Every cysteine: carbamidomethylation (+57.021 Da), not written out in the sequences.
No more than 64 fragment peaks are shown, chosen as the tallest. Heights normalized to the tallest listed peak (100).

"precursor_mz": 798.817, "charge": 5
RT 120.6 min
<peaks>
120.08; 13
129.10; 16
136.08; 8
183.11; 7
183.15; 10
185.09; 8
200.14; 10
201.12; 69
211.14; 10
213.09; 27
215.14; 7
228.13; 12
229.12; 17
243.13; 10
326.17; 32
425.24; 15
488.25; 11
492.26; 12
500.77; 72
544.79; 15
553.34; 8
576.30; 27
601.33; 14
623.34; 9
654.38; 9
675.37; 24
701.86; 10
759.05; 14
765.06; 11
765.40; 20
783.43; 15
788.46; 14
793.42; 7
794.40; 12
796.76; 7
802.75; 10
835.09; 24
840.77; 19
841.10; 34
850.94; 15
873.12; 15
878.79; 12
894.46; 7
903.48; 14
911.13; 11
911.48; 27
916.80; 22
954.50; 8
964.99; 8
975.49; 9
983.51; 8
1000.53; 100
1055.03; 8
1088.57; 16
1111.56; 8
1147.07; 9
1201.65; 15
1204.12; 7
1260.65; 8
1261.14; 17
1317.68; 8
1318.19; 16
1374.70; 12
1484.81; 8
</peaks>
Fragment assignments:
  1000.53 y9
  500.77 y9++
  201.12 a2
  841.10 b22+++
  326.17 b3
  213.09 int. PD
  576.30 y5
  675.37 y6
  916.80 b24+++
  1261.14 b22++
  229.12 b2
  1318.19 b23++ M+1
  425.24 b8-NH3++
  788.46 y7
  903.48 y8
  120.08 F immonium
  228.13 int. LN
  878.79 b23+++
  1374.70 b24++
  492.26 y9-NH3++
  200.14 int. LN-CO
  183.15 int. LP-CO
  211.14 int. LP
  243.13 int. IE
  623.34 b6-H2O
  654.38 int. PDIVKT
  964.99 b17++
  1317.68 b23++
  954.50 b25+++
  983.51 y9-NH3
  1111.56 y10-H2O
  553.34 int. PDIVK
  185.09 int. PD-CO
  215.14 int. LT
Ranked matches:
  DLPLTTPKQKDDFMNAIKSFETLNIEPDIVKTEQA	90%
Chemical formula: C177H285N43O59S | Cleavages seen: 12 of 34 | Residues the ladder does not order: D1-L2, L4-I17, K18-T22, K31-A35

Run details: Digest: Asp-N. Fragmentation: HCD; instrument: Orbitrap Exploris 480.